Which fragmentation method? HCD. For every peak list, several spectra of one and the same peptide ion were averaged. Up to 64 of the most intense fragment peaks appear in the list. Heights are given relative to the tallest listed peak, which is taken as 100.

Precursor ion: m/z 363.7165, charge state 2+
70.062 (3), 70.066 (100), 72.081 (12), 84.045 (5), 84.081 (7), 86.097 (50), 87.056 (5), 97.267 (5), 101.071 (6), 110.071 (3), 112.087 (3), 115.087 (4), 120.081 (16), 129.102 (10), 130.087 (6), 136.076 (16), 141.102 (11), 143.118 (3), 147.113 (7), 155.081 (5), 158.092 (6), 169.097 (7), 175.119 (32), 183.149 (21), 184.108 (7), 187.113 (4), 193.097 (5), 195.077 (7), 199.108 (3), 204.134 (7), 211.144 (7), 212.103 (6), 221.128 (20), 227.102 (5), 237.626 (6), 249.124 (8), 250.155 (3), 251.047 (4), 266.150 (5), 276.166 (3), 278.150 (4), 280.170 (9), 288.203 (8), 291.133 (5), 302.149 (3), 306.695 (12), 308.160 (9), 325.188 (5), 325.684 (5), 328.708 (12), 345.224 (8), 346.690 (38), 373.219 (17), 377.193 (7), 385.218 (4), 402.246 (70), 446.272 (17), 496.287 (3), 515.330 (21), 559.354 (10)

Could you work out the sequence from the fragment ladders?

The uncharged mass of the precursor at m/z 363.7165 (2+) is 725.418 Da.

y ladder, read from the C-terminal end, beginning with water plus a proton (19.018):
y1 175.119: +156.101 = R
y2 288.203: +113.084 = L/I
y3 345.224: +57.021 = G
y4 402.246: +57.022 = G
y5 515.330: +113.084 = L/I
Interval from the last y ion to the full peptide (MH+): 211.10 = possibly N + P (order not shown)

b ladder, read from the N-terminal end, beginning with a proton (1.007):
b2 212.103: +211.096 = possibly N + P (order not shown)
b3 325.188: +113.085 = L/I

Putting the steps together: <211.096>LGGLR. This is not a full sequence. Leu and Ile weigh the same, so both are written L.

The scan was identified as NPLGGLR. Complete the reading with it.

- NP: calculated 211.096, observed 211.096
The whole peptide comes to 725.418 Da, against 725.418 measured.

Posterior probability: 0.99
Peak identities: 70.066 is P immonium; 86.097 is L/I immonium; 87.056 is a1; 112.087 is R-NH3 immonium; 158.092 is y1-NH3; 175.119 is y1; 183.149 is internal PL-CO; 184.108 is a2; 195.077 is b2-NH3; 211.144 is internal PL; 212.103 is b2; 288.203 is y2; 306.695 is y6++; 308.160 is b3-NH3; 325.188 is b3; 345.224 is y3; 385.218 is y4-NH3; 402.246 is y4; 515.330 is y5